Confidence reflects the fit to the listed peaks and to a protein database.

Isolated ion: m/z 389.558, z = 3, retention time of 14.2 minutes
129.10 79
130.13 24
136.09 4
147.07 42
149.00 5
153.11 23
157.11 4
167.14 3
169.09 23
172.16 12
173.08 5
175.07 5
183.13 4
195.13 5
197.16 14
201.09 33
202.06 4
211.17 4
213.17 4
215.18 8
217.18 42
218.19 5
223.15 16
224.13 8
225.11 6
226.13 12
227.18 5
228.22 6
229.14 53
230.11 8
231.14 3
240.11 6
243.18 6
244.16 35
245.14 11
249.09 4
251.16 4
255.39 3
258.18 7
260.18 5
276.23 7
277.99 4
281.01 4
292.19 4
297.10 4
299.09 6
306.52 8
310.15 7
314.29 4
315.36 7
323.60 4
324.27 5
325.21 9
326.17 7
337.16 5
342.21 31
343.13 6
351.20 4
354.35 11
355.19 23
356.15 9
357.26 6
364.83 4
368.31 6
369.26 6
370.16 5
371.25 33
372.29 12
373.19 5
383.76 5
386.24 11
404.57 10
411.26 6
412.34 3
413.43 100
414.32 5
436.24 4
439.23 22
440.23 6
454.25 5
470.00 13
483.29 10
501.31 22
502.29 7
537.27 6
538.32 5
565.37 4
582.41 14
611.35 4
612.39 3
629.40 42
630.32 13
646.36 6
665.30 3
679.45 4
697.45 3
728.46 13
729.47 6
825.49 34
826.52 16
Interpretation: PMIPVKEQPK
Confidence in the match: 99%
Mods: none; Cleavages seen: 8 of 9; Source protein: Adenylyl-sulphate reductase, alpha subunit (aprA, Q72DT2); Position in protein: 2-11; Observed mass: 1165.652 Da; Order taken from the database: P1-M2
Assigned peaks:
413.43: y7++
129.10: y1-H2O
229.14: b2
147.07: y1
629.40: y5
244.16: y2
825.49: y7
201.09: a2
342.21: b3
355.19: y3-NH3
439.23: b4
501.31: y4
826.52: y7 13C
630.32: y5 13C
470.00: y8++
728.46: y6
226.13: y2-H2O
372.29: y3
483.29: y4-H2O
502.29: y4 13C
729.47: y6 13C
440.23: b4 13C

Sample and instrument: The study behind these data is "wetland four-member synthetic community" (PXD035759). Sample details: organism: Ruminiclostridium cellulolyticum + Desulfovibrio vulgaris + Methanospirillum hungatei + Methanosaeta concilii; strain: H10 + Hildenborough + JF-1 + GP6; material: cells (quad-culture cell pellet); medium: modified VM medium with 10 g/L cellulose. Digest: trypsin. Instrument used: LTQ Orbitrap Elite. Fragmentation used: HCD. The fragment scans are low resolution (about ±0.5 m/z).